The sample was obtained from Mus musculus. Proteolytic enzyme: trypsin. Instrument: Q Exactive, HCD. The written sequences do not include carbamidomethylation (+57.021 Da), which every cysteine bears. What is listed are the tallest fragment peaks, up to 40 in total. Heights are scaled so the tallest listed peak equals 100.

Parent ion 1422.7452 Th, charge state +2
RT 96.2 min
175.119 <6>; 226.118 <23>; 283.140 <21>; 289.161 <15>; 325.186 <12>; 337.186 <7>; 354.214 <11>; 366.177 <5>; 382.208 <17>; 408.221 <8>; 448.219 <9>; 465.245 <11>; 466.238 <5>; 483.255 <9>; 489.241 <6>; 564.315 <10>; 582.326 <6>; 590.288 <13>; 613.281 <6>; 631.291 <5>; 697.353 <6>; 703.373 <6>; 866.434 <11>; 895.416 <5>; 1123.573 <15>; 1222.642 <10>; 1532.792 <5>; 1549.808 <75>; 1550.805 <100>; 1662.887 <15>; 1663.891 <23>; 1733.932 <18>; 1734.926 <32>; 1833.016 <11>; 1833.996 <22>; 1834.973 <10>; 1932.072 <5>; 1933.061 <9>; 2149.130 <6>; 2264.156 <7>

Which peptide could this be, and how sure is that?
GPQVTVDSEVVALPMVVGSIYITAENR
Confidence in the match: 0.99

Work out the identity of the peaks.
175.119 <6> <y1>; 226.118 <23> <internal PQ>; 283.140 <21> <b3>; 289.161 <15> <y2>; 325.186 <12> <internal PQV>; 337.186 <7> <?>; 354.214 <11> <a4>; 366.177 <5> <?>; 382.208 <17> <b4>; 408.221 <8> <?>; 448.219 <9> <?>; 465.245 <11> <b5-H2O>; 466.238 <5> <?>; 483.255 <9> <b5>; 489.241 <6> <y4>; 564.315 <10> <b6-H2O>; 582.326 <6> <b6>; 590.288 <13> <y5>; 613.281 <6> <?>; 631.291 <5> <?>; 697.353 <6> <b7>; 703.373 <6> <y6>; 866.434 <11> <y7>; 895.416 <5> <b9-H2O>; 1123.573 <15> <y10>; 1222.642 <10> <y11>; 1532.792 <5> <?>; 1549.808 <75> <y14>; 1550.805 <100> <y14 13C>; 1662.887 <15> <y15>; 1663.891 <23> <y15 13C>; 1733.932 <18> <y16>; 1734.926 <32> <y16 13C>; 1833.016 <11> <?>; 1833.996 <22> <?>; 1834.973 <10> <?>; 1932.072 <5> <y18>; 1933.061 <9> <y18 13C>; 2149.130 <6> <?>; 2264.156 <7> <?>

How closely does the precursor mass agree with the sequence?
theoretical_mz=1422.7442; error=+0.7 ppm.